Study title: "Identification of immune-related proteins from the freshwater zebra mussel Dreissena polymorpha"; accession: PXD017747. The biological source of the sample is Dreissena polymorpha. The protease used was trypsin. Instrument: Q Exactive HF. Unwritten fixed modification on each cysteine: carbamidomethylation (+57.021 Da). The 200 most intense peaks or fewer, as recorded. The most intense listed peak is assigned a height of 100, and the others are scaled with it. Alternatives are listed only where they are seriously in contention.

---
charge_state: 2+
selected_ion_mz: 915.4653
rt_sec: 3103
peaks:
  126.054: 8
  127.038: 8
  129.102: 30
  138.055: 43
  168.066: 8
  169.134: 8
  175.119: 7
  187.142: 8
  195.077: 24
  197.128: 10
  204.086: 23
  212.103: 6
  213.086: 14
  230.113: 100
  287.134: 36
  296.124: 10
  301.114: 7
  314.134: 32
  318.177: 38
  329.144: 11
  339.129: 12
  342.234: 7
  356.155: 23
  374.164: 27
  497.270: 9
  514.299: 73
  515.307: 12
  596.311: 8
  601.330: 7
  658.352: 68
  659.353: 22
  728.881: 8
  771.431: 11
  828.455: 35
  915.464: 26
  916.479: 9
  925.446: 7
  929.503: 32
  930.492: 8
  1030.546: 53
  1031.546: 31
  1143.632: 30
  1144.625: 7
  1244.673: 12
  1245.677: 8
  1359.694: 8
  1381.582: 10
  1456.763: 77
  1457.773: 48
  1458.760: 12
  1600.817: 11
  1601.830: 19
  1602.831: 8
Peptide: TQGSPDTLTTGIGSPVGNK
Estimated probability: 99%
Other possibilities: -
Modified residues: none
Molecular formula: C76H128N22O30
Precursor mass error: -0.3 ppm
Cleavages seen: 14 of 18
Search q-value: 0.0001
Protein match: Catalase (DPMN_042143, A0A9D4HWP6)
Precursor neutral mass: 1828.916 Da
Stretches of unproven order: T1-Q2, P15-V16, G17-K19
Peak identities: b2 (230.113); y15 (1456.763); y5 (514.299); y7 (658.352); y11 (1030.546); y15 isotope (1457.773); y3 (318.177); b3 (287.134); y9 (828.455); PDT internal (314.134); y10 (929.503); y11 isotope (1031.546); y12 (1143.632); y1-18 (129.102); b4 (374.164); precursor^2+ (915.464); b4-18 (356.155); y7 isotope (659.353); y17 isotope (1601.830); b2-17 (213.086); y5 isotope (515.307); y13 (1244.673); y17 (1600.817); y8 (771.431); PV internal (197.128); PDT-18 internal (296.124); y5-17 (497.270); y14 (1359.694); y15^2+ (728.881); y13 isotope (1245.677); PV-28 internal (169.134); y17 2nd isotope (1602.831); y6 (601.330); b2-18 (212.103)